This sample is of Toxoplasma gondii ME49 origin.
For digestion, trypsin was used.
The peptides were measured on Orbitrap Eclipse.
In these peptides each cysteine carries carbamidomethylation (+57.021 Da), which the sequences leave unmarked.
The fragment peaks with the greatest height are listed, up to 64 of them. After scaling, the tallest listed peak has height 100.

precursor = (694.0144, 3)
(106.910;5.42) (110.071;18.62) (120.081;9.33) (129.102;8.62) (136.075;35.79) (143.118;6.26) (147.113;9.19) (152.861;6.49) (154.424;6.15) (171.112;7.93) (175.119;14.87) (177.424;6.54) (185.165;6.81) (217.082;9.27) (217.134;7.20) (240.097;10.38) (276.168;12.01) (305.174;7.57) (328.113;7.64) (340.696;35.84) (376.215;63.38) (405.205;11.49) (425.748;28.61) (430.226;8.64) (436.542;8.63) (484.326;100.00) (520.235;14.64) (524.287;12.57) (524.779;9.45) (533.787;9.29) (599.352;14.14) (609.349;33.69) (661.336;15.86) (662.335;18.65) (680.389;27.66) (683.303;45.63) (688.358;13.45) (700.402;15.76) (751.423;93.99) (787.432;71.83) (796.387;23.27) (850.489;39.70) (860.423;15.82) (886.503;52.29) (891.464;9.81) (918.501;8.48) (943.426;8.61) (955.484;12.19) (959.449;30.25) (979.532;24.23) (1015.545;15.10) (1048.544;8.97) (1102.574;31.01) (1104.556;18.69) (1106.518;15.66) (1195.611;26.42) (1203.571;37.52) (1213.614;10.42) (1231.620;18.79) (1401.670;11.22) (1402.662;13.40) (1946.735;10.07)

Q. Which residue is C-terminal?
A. R (arginine).

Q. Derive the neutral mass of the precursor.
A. The m/z less the proton mass (1.00728), all multiplied by 3, is 2079.021 Da.

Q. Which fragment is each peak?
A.
imm(H)	110.071
imm(F)	120.081
imm(Y)	136.075
y1	175.119
b2-NH3	240.097
y2	276.168
b8-H2O(2+)	430.226
y4	520.235
b5-H2O	524.287
b6-NH3	662.335
y5	683.303
y6	796.387
b8-NH3	860.423
y7	959.449
b10-NH3	1104.556
y8	1106.518
y9	1203.571
y11	1401.670
y11 isotope	1402.662

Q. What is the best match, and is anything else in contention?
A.
* QQATIHPTPFYLYDETR (strong)
Another precursor seems to contribute: RNPAAVAAVESEVSTDPIVR [z=3] - y4 484.326, y5 599.352, b6 609.349, b7 680.389, y6 700.402, b8 751.423, y7 787.432, b9 850.489, y8 886.503, b10 979.532, y9 1015.545, y10 1102.574, b12 1195.611, y11 1231.620